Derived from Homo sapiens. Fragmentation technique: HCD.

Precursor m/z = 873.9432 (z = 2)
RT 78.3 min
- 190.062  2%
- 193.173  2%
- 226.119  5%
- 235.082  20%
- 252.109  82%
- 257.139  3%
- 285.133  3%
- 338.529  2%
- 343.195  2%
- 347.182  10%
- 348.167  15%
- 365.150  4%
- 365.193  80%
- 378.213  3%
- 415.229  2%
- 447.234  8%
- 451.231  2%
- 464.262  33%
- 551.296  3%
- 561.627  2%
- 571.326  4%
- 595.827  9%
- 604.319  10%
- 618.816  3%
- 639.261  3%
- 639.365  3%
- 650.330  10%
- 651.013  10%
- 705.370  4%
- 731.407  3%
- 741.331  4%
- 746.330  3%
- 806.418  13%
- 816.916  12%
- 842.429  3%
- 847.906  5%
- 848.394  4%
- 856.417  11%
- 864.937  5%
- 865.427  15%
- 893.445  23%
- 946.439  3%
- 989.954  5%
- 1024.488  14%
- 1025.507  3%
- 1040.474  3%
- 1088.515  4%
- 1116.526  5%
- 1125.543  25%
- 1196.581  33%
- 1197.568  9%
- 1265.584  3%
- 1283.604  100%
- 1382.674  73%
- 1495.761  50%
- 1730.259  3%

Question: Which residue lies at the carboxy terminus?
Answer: It is arginine (R).

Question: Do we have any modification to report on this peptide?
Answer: Affirmative: carbamidomethylation on C14.

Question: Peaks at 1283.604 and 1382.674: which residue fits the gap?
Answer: Peak-to-peak difference 99.070; matches valine (V), residue mass 99.068.

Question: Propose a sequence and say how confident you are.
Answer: {"NHLVSATMSGVTTC(cam)LR": "confident, 99%"}

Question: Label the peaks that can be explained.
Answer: b2-NH3 235.08 | b2 252.11 | b3-H2O 347.18 | b3-NH3 348.17 | b3 365.19 | y8++ 447.23 | b4 464.26 | b5 551.30 | b6-H2O 604.32 | y5 650.33 | b7-H2O 705.37 | y7 806.42 | y15++ 816.92 | precursor-H2O++ 864.94 | precursor-NH3++ 865.43 | y8 893.45 | y9 1024.49 | y10 1125.54 | y11 1196.58 | y12-H2O 1265.58 | y12 1283.60 | y13 1382.67 | y14 1495.76

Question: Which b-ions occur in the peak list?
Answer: b2, b3, b4 and b5.

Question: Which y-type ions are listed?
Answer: y5, y7, y8, y9, y10, y11, y12, y13, y14 and y15.

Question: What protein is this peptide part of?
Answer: Tubulin beta-4A chain (TUBB4A, P04350), residues 226 to 241; number of other genes with the same peptide: 6.

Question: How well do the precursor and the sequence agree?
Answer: Calc. m/z 873.9349, error +9.5 ppm.